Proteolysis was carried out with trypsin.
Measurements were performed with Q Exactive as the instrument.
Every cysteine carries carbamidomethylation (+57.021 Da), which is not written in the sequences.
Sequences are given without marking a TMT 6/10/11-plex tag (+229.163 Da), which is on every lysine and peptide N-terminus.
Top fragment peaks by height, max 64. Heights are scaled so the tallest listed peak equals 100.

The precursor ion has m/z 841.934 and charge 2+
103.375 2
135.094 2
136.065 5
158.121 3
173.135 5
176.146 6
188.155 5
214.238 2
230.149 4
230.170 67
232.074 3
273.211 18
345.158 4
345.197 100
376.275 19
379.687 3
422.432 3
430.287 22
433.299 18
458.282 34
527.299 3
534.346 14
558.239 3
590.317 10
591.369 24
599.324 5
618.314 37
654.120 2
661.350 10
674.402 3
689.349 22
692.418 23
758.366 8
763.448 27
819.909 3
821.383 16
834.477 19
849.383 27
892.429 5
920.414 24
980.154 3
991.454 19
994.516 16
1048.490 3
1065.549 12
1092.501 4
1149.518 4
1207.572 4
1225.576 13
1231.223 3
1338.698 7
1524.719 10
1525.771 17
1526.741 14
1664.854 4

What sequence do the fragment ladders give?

Precursor record: m/z 841.934 | charge 2+ | neutral mass 1681.853 Da.

y ions read from the C-terminal end; the starting point is water plus a proton (19.018):
y1 376.275: +357.257 = K(+229.16)
y2 433.299: +57.024 = G
y3 534.346: +101.047 = T
y4 591.369: +57.023 = G
y5 692.418: +101.049 = T
y6 763.448: +71.030 = A
y7 834.477: +71.029 = A
y8 994.516: +160.039 = C(+57.02)
y9 1065.549: +71.033 = A
y10 1225.576: +160.027 = C(+57.02)
The last y ion falls 457.28 short of MH+, which corresponds to perhaps D + L/I, or E + V, after taking off the terminal +229.16 (order unknown)

b series, reading in from the N-terminus, initial value a proton (1.007):
b1 345.197: +344.190 = D with the terminal +229.16
b2 458.282: +113.085 = L/I
b3 618.314: +160.032 = C(+57.02)
b4 689.349: +71.035 = A
b5 849.383: +160.034 = C(+57.02)
b6 920.414: +71.031 = A
b7 991.454: +71.040 = A
b8 1092.501: +101.047 = T
b9 1149.518: +57.017 = G
What is left from the last b ion to MH+ less water: 515.33 = residues not identified by this step

Match = DICACAATGTGK, mass (calc.) = 1681.853 Da. The mass differences alone cannot distinguish L from I.

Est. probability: 0.99
Labelled peaks: {"y1": 376.275, "y2": 433.299, "y3": 534.346, "y4": 591.369, "y5": 692.418, "y6": 763.448, "y7": 834.477, "y8": 994.516, "y9": 1065.549, "y10": 1225.576, "b1": 345.197, "b2": 458.282, "b3": 618.314, "b4": 689.349, "b5": 849.383, "b6": 920.414, "b7": 991.454, "b8": 1092.501, "b9": 1149.518, "y5-H2O": 674.402, "y10-H2O": 1207.572, "a2": 430.287, "a3": 590.317, "a4": 661.350, "a5": 821.383, "int. CA": 232.074, "int. ICA": 345.158, "cleaved tag": 230.170}